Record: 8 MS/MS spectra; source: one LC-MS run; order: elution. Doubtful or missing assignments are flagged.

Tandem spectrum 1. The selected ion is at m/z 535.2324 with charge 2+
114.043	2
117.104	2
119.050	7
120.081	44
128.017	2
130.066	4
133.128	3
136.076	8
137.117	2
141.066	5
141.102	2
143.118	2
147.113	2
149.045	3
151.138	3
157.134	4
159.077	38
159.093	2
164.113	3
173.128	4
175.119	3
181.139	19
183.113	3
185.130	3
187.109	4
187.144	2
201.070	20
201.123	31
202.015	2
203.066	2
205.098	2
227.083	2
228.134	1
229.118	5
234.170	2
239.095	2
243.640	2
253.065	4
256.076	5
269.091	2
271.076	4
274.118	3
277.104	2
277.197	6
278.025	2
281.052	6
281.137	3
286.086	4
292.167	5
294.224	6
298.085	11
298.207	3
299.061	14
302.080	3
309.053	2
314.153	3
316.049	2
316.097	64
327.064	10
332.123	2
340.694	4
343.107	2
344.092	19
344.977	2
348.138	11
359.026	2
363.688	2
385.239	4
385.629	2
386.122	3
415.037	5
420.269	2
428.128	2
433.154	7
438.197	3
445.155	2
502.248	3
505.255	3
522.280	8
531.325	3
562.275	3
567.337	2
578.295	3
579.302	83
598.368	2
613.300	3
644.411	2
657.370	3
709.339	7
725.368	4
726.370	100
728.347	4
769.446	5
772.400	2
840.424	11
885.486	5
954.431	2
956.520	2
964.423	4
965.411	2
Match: DC[+125.0477]FGC[+125.0477]LR[+6.0201]
Match probability: 90%
What each peak is:
726.37,y_5
579.30,y_4
316.10,a_2
120.08,Imm-F
181.14,y_1
344.09,b_2
522.28,y_3
433.15,C[+125.0477]FG internal
709.34,y_5-NH3
277.20,y_2-NH3
294.22,y_2
286.09,GC[+125.0477] internal
562.28,y_4-NH3
505.26,y_3-NH3
164.11,y_1-NH3
954.43,y_6
205.10,FG internal
363.69,y_5 2+

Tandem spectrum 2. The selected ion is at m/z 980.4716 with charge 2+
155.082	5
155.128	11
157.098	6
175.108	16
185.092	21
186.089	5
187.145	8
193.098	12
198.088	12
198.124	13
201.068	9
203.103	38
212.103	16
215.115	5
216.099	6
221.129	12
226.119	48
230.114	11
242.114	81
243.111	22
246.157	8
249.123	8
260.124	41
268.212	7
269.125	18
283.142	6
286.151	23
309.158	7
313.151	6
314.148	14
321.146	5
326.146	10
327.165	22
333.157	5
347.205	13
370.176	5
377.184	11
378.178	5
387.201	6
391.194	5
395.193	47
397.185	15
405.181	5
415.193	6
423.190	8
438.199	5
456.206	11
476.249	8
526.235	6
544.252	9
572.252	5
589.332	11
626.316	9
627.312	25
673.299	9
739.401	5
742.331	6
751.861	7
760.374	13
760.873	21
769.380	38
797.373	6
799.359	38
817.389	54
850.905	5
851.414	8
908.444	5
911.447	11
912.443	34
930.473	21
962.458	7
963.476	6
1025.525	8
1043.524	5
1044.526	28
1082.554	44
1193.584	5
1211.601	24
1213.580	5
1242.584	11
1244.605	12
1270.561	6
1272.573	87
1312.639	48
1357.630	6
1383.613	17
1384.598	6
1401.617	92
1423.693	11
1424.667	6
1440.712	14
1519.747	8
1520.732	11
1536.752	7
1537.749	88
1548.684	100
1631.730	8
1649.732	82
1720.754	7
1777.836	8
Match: TTGYPQTEGLLGDC[+125.0477]MLK[+8.0142]
Match probability: 90%
What each peak is:
1537.75,y_13
242.11,b_3-H2O
1312.64,y_11
395.19,a_4
1082.55,y_9
260.12,b_3
769.38,y_13 2+
799.36,y_6
203.10,b_2
912.44,y_7
627.31,y_4
1211.60,y_10
327.17,PQT internal
185.09,b_2-H2O
760.87,y_13-NH3 2+
175.11,a_2
1440.71,y_12
760.37,y_13-H2O 2+
155.13,y_1
1520.73,y_13-NH3
626.32,PQTEGL internal
851.41,y_14 2+ isotope
1025.53,y_8
423.19,b_4
1519.75,y_13-H2O
268.21,y_2
309.16,PQT-H2O internal
742.33,y_5
850.91,y_14 2+
405.18,b_4-H2O
1193.58,y_10-H2O

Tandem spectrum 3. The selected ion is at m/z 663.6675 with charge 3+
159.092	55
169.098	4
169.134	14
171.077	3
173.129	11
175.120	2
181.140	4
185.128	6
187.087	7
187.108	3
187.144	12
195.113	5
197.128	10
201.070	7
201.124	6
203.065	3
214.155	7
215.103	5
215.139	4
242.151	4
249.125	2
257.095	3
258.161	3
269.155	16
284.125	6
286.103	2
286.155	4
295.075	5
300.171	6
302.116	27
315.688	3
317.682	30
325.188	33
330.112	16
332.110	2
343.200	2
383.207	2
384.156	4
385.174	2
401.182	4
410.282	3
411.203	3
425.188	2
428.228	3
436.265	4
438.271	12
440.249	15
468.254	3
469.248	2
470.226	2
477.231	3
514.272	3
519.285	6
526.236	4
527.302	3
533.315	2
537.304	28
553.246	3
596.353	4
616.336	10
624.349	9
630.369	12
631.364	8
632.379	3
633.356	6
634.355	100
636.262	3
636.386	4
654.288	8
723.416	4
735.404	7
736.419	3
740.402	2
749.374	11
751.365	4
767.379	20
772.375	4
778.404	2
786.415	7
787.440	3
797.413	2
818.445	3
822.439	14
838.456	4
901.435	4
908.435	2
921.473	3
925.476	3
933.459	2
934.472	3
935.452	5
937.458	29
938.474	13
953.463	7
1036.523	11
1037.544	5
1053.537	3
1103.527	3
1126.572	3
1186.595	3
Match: TC[+125.0477]PVQLWVDSTPPPGTR[+10.0083]
Match probability: 90%
What each peak is:
634.36,y_6
159.09,Imm-W
325.19,y_3-H2O
317.68,y_6 2+
937.46,y_9
537.30,y_5
302.12,a_2
767.38,b_6
330.11,b_2
269.16,y_5 2+
440.25,y_4
822.44,y_8
169.13,PV-CO internal
438.27,PVQL internal
749.37,b_6-H2O
1036.52,y_10
197.13,PV internal
616.34,y_6-H2O
624.35,PVQLW internal
654.29,b_5
953.46,b_7
214.16,QL-CO internal
735.40,y_7
300.17,LW internal
519.29,y_5-H2O
185.13,y_1
195.11,PP internal
935.45,b_7-H2O
215.10,VD internal
401.18,WVD internal
242.15,QL internal
526.24,b_4
286.16,WV internal
723.42,PVQLWV internal
428.23,QLW internal
527.30,VQLW internal
187.11,VD-CO internal
553.25,C[+125.0477]PVQ internal
203.07,DS internal
258.16,WV-CO internal
425.19,C[+125.0477]PV internal
343.20,y_3

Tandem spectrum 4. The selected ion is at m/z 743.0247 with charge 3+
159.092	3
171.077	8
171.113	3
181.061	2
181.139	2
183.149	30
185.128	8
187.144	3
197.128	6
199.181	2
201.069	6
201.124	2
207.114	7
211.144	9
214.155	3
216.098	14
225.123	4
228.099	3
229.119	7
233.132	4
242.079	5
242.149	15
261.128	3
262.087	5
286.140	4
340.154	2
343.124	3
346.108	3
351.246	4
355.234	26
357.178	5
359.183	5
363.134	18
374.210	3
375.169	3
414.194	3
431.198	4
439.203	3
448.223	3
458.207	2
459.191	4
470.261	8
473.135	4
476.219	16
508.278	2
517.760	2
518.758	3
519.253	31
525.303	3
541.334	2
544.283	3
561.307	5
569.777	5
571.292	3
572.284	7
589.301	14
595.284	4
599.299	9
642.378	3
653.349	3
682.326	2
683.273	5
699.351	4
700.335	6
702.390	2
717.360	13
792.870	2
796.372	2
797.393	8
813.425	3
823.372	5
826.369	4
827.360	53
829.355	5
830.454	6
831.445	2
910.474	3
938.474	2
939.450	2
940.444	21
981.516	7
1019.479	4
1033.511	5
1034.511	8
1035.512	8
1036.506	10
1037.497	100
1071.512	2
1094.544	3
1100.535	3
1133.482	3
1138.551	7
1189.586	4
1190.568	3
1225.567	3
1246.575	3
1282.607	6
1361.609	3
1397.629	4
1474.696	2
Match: TNM[+15.9949]LLQLDGSTPIC[+125.0477]EDIGR[+10.0083]
Match probability: 90%
What each peak is:
1037.50,y_8
827.36,y_6
519.25,y_8 2+
183.15,PI-CO internal
355.23,y_3
940.44,y_7
363.13,b_3
476.22,b_4
242.15,y_2
589.30,b_5
216.10,b_2
717.36,b_6
211.14,PI internal
599.30,y_5
185.13,y_1
470.26,y_4
229.12,LD internal
1138.55,y_9
1282.61,y_11
700.34,b_6-NH3
830.45,b_7
569.78,y_9 2+
683.27,PIC[+125.0477]ED internal
262.09,NM[+15.9949] internal
561.31,a_5
357.18,QLD internal
699.35,b_6-H2O
459.19,b_4-NH3
1019.48,y_8-H2O
286.14,LDG internal
225.12,y_2-NH3
233.13,M[+15.9949]L-CO internal
473.14,C[+125.0477]ED internal
1397.63,y_12
261.13,M[+15.9949]L internal
439.20,PIC[+125.0477] internal
374.21,M[+15.9949]LL internal
448.22,a_4
525.30,b_5-CH4SO
571.29,b_5-H2O
1190.57,b_11
813.43,b_7-NH3
171.11,IG internal
346.11,b_3-NH3
375.17,NM[+15.9949]L internal
1225.57,y_10
201.12,LD-CO internal
1071.51,b_10-H2O
458.21,b_4-H2O

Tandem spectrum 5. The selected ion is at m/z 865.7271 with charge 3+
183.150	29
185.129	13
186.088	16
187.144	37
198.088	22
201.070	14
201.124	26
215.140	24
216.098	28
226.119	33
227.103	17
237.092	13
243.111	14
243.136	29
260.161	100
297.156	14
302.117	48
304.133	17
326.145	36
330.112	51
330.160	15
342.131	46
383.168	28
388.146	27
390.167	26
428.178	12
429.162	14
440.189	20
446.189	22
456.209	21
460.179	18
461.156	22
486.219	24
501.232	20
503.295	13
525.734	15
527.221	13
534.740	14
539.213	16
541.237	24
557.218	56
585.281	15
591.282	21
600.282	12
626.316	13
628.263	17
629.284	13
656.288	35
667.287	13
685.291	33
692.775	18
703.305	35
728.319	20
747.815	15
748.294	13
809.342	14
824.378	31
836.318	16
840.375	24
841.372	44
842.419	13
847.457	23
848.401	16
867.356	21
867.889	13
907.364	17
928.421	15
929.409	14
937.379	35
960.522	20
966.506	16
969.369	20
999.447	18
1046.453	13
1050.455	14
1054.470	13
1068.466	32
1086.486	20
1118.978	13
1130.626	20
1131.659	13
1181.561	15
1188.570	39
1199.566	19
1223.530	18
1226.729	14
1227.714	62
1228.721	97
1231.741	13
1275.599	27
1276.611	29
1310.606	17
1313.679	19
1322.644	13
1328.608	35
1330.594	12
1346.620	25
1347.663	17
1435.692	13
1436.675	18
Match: TC[+125.0477]MIATISPGM[+15.9949]ASC[+125.0477]ENTLNTLR selected as M+2
Match probability: 80%
What each peak is:
330.11,b_2
302.12,a_2
1188.57,y_9
824.38,y_14 2+
1276.61,y_10 isotope
1275.60,y_10
1346.62,y_11
461.16,b_3
960.52,y_8
728.32,b_6-H2O
928.42,b_8-H2O
503.30,y_4
867.89,y_15 2+

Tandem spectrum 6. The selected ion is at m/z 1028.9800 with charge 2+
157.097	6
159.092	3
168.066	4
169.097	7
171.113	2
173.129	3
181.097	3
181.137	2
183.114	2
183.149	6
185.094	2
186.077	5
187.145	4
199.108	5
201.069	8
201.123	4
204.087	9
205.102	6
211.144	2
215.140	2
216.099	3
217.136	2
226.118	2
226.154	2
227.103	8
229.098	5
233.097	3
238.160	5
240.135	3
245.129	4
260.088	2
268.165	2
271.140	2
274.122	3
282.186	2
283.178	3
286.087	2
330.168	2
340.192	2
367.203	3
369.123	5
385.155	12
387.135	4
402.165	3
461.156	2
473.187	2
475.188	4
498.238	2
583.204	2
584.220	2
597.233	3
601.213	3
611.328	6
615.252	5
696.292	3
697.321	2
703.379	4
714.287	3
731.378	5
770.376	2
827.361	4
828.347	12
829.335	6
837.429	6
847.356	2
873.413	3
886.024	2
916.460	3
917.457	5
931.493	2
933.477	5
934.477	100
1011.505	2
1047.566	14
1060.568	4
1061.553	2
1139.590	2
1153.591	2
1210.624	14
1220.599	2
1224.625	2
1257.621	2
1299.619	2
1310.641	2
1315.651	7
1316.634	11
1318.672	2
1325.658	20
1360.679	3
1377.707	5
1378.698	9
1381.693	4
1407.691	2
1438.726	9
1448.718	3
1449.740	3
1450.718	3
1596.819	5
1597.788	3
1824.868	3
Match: TMC[+125.0477]GTLDYLPPEMIEGR[+6.0201]
Match probability: 90%
What each peak is:
934.48,y_8
1325.66,y_11
1047.57,y_9
1210.62,y_10
1438.73,y_12
227.10,PE internal
183.15,LP-CO internal
837.43,y_7
205.10,a_2
829.34,b_7-H2O
611.33,y_5
369.12,C[+125.0477]GT-H2O internal
199.11,PE-CO internal
1596.82,y_14
917.46,y_8-NH3
238.16,y_2
387.14,C[+125.0477]GT internal
187.15,TL-CO internal
1824.87,y_15
916.46,y_8-H2O
233.10,b_2
601.21,b_5-H2O
367.20,y_3
714.29,b_6-H2O
211.14,LP internal
215.14,TL internal
181.14,y_1
697.32,PPEMIE internal
461.16,b_3
330.17,TLD internal
286.09,C[+125.0477]G internal

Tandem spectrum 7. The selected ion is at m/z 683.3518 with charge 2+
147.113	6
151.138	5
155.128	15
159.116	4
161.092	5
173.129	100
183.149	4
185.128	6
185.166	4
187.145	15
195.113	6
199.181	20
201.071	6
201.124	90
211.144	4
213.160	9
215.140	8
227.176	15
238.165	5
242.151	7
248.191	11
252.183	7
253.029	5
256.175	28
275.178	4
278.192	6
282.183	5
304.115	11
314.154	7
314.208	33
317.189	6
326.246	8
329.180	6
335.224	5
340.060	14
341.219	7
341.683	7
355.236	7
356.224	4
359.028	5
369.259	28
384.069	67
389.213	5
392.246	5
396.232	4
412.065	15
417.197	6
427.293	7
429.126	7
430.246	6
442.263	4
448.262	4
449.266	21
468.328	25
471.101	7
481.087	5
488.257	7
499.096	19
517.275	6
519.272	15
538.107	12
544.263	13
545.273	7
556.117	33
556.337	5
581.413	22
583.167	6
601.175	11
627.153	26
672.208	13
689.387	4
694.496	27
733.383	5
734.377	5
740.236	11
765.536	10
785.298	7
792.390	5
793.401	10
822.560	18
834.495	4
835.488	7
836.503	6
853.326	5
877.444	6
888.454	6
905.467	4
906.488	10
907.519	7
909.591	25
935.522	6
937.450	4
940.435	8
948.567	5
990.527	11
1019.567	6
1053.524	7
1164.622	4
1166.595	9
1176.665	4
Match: C[+125.0477]C[+125.0477]SGAIIVLTK[+8.0142]
Match probability: 90%
What each peak is:
314.21,VLT internal
369.26,y_3
256.18,y_2
694.50,y_6
468.33,y_4
909.59,y_9
581.41,y_5
822.56,y_8
155.13,y_1
672.21,b_5
601.18,b_4
765.54,y_7
326.25,IIV internal
242.15,GAI internal
427.29,IVLT internal
355.24,GAII internal
785.30,b_6
429.13,a_2
201.07,a_1
583.17,b_4-H2O
329.18,SGAI internal
238.17,y_2-H2O

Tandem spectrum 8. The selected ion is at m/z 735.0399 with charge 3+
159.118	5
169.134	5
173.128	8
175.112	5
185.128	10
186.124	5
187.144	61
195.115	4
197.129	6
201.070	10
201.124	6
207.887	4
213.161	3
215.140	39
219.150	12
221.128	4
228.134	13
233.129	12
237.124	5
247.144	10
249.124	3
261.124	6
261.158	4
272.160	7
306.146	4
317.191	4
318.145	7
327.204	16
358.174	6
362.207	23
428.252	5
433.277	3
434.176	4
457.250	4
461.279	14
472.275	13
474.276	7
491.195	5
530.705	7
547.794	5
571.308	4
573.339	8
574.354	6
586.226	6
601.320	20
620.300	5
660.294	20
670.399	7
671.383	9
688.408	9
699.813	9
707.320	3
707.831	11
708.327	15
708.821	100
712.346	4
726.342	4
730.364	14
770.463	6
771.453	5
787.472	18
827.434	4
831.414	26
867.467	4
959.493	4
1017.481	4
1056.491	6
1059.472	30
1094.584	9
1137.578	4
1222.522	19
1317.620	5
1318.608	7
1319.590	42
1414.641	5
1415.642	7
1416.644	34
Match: TLFVLNVPPYC[+125.0477]TEESLSR[+10.0083]
Match probability: 90%
What each peak is:
708.82,y_11 2+
187.14,a_2
1319.59,y_10
215.14,b_2
1416.64,y_11
1059.47,y_8
831.41,y_7
362.21,b_3
601.32,y_5
660.29,y_10 2+
1222.52,y_9
787.47,b_7
327.20,VLN internal
730.36,y_6
461.28,b_4
472.28,y_4
228.13,LN internal
219.15,FV-CO internal
233.13,PY-CO internal
185.13,y_1
247.14,FV internal
699.81,y_11-H2O 2+
688.41,b_6
671.38,b_6-NH3
173.13,SL-CO internal
272.16,y_2
474.28,FVLN internal
670.40,b_6-H2O
261.12,PY internal
201.12,SL internal
574.35,b_5
197.13,b_2-H2O
195.12,PP internal
712.35,y_6-H2O
213.16,VL internal

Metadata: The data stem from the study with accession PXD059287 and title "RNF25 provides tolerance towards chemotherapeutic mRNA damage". Sample: Homo sapiens. SILAC HAP1 lysates (RIPA, 500 mM NaCl, sonication) pooled 1:1:1, acetone precipitated, trypsin digested; diGly antibody or TiO2 enrichment, SCX fractionation, StageTips; nanoLC C18 55 cm, DDA top15 HCD on Orbitrap. Sample details: strain: HAP1; material: cells; dose: 5 µM; time: 4 hours; extract: diGly (ubiquitin remnant) peptide enrichment. Digest: trypsin. Peptides were fragmented with HCD and the spectra were recorded on Q Exactive Plus.